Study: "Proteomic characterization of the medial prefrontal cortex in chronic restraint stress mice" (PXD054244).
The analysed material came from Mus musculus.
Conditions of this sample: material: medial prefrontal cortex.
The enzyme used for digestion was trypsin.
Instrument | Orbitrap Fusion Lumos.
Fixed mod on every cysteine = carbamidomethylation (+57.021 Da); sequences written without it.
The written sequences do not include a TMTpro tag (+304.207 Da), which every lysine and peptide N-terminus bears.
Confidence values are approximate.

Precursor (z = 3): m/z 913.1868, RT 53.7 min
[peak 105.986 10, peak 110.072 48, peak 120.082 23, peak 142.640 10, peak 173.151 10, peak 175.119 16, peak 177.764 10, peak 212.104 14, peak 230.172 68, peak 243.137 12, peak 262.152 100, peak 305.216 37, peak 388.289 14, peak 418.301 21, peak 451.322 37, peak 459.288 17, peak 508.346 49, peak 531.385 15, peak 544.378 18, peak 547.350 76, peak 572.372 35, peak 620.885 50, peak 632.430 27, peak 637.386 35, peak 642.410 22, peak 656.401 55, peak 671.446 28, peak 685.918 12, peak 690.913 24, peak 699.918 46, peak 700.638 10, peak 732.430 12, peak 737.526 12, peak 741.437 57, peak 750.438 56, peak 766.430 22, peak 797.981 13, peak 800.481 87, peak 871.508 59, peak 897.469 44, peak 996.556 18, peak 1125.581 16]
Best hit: KLQDFASTIEVMEEGK (secure)
Error: +7.2 ppm
Share of listed intensity explained: 54%
Cleavages seen: 13 of 15
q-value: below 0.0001
Measured neutral mass: 2736.539 Da
Stretches of unproven order: L2-D4
Peak identities:
451.322  y(1)
508.346  y(2)
637.386  y(3)
766.430  y(4)
897.469  y(5)
1125.581  y(7)
737.526  b(1)
547.350  b(4)^2
620.885  b(5)^2
656.401  b(6)^2
699.918  b(7)^2
750.438  b(8)^2
871.508  b(10)^2
690.913  b(7)-H2O^2
741.437  b(8)-H2O^2
797.981  b(9)-H2O^2
243.137  internal IE
120.082  immonium F
305.216  intact tag